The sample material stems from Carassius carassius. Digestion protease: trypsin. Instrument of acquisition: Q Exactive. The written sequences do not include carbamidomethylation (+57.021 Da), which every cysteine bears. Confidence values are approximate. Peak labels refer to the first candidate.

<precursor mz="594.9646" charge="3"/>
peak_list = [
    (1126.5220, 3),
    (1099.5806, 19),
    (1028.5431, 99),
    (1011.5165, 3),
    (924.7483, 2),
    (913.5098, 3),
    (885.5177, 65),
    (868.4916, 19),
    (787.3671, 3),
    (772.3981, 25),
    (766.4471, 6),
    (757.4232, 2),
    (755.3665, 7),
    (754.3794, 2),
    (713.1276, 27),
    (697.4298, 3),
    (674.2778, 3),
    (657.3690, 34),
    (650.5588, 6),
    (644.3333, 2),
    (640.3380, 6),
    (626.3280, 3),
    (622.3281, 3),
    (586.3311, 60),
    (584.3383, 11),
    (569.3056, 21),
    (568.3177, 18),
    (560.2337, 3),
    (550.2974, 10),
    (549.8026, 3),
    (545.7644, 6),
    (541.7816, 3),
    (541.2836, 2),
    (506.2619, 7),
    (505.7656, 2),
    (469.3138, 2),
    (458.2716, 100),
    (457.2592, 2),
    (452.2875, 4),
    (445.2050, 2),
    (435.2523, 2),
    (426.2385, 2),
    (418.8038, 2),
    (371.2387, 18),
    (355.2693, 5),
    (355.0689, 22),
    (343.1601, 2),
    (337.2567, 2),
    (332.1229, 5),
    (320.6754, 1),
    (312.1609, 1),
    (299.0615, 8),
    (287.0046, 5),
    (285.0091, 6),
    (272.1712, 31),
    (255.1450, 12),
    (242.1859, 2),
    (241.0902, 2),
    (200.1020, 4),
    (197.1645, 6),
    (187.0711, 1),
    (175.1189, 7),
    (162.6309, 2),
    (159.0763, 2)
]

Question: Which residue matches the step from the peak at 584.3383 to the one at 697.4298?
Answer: gap=113.0915; residue=leucine or isoleucine (L/I); residue mass=113.0841

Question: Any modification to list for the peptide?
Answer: Yes, it has phosphorylation on S7.

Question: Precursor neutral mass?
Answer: 1781.872 Da, found by subtracting 1.00728 from the m/z and multiplying the difference by 3.

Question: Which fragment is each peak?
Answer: 175.12 is y_1; 272.17 is y_2; 371.24 is y_3; 458.27 is y_4; 586.33 is y_5; 657.37 is y_6; 772.40 is y_7; 242.19 is b_2; 355.27 is b_3; 469.31 is b_4; 584.34 is b_5; 697.43 is b_6; 1126.52 is b_9; 255.15 is y_2-NH3; 568.32 is y_5-H2O; 569.31 is y_5-NH3; 640.34 is y_6-NH3; 320.68 is y_6-NH3^2+; 754.38 is y_7-H2O; 755.37 is y_7-NH3; 337.26 is b_3-H2O; 452.29 is b_4-NH3; 766.45 is b_7-H3PO4; 913.51 is b_8-H3PO4; 457.26 is b_8-H3PO4^2+; 1028.54 is b_9-H3PO4; 1099.58 is b_10-H3PO4; 550.30 is b_10-H3PO4^2+; 159.08 is int DA-CO; 187.07 is int DA; 200.10 is int AQ; 343.16 is int LND

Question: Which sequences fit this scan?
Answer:
1. KILNDLS[Phospho]FDAQSVPR (confident, 99%)

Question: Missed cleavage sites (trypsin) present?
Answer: The peptide has 1, after K1.

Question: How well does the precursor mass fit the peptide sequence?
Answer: From the calculated m/z, 594.9644, an error of +0.4 ppm follows.